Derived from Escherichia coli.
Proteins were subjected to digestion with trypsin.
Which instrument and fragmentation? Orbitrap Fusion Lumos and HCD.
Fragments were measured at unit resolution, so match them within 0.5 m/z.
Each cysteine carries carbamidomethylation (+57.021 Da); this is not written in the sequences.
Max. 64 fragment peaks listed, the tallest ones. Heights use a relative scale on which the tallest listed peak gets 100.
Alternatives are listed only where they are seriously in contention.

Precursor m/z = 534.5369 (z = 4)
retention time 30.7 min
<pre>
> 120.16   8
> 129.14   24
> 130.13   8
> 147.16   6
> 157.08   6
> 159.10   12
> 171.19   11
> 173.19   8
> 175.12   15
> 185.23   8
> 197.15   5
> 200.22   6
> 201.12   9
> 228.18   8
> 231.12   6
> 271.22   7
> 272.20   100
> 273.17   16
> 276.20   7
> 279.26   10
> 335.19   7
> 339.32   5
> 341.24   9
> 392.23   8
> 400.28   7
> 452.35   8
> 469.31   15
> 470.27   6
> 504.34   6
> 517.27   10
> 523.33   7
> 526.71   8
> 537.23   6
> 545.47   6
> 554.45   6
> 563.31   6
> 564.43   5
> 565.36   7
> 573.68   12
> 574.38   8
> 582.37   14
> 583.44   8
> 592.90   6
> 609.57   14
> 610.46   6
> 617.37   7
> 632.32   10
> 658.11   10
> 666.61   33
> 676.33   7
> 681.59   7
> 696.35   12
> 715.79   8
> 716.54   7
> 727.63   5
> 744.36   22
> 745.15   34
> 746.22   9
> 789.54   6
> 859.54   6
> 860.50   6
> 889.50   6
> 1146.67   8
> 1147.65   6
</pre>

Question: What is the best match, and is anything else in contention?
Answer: {"KLNLLVTDKHVEGWDDPR": "secure, 99%"}

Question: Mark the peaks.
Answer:
175.12 y1 +R
272.20 y2 +P
745.15 y6
632.32 y16+++
469.31 b4
582.37 b5 +L
681.59 b6 +V
341.24 b6++
696.35 b12++
157.08 y1-H2O
452.35 b4-NH3
565.36 b5-NH3
504.34 b9-H2O++
554.45 a5
159.10 imm(W)
470.27 b4 iso1
746.22 y6 iso1